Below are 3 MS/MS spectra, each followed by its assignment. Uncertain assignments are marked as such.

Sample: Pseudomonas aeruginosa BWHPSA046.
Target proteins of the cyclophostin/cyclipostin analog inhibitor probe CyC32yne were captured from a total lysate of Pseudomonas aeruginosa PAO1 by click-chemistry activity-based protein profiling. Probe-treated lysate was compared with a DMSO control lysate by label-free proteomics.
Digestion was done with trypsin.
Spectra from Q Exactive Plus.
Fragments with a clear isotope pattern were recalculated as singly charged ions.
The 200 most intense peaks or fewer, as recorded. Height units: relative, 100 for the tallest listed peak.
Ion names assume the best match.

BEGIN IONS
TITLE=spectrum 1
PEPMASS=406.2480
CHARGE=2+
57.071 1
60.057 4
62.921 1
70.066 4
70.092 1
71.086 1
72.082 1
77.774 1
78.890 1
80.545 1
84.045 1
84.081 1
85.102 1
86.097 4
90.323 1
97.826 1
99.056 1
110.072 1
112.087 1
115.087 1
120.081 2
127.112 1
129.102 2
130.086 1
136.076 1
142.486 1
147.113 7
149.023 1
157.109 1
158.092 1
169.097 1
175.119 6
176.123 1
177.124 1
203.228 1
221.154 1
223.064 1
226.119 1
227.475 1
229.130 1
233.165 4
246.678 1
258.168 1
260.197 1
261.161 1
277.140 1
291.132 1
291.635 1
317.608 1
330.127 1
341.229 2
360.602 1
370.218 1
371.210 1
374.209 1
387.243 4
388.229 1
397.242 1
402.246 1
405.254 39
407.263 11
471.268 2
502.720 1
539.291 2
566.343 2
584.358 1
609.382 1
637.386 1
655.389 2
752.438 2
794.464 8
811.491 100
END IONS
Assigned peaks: 175.119 y(1)+, 471.268 y(4)+, 655.389 y(6)+, 341.229 b(3)+, 566.343 b(5)+, 157.109 y(1)-H2O+, 158.092 y(1)-NH3+, 229.130 y(2)-NH3+, 397.242 precursor-H2O++, 811.491 precursor+, 70.066 immonium P, 84.045 immonium Q-NH3, 86.097 immonium L/I, 112.087 immonium R-NH3, 176.123 y(1)+ isotope
Suggested sequence: RALPQAR
Probability: 0.75
Alternative assignments: none close

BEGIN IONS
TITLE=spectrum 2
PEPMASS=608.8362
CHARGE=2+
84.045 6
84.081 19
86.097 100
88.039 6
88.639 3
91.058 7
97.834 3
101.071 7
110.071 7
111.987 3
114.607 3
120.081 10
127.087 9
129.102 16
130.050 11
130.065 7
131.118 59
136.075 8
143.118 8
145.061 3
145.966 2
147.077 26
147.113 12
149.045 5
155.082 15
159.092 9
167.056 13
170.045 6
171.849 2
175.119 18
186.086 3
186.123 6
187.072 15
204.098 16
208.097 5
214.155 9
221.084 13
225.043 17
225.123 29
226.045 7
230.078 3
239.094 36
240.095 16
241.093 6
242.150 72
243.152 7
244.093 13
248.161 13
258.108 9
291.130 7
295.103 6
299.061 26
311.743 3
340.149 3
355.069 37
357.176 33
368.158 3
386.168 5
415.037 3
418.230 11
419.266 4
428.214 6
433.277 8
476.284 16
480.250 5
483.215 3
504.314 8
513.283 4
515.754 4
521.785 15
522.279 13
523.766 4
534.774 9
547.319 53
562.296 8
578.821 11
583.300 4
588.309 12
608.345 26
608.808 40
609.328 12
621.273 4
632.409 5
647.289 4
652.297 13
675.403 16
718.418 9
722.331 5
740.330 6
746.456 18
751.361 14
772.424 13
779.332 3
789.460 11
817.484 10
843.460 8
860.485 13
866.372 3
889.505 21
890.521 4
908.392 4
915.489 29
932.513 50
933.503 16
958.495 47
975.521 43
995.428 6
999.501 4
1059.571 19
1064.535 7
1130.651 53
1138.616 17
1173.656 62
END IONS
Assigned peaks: none made
Suggested sequence: none found

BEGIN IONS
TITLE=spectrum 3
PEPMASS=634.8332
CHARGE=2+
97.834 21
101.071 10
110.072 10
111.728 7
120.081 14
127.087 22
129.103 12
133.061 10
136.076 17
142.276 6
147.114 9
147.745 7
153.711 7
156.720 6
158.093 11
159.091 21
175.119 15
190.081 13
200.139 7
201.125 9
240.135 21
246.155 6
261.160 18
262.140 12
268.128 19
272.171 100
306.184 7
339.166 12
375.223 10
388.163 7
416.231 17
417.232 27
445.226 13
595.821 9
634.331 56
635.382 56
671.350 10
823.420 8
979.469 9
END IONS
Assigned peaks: none made
Suggested sequence: not identified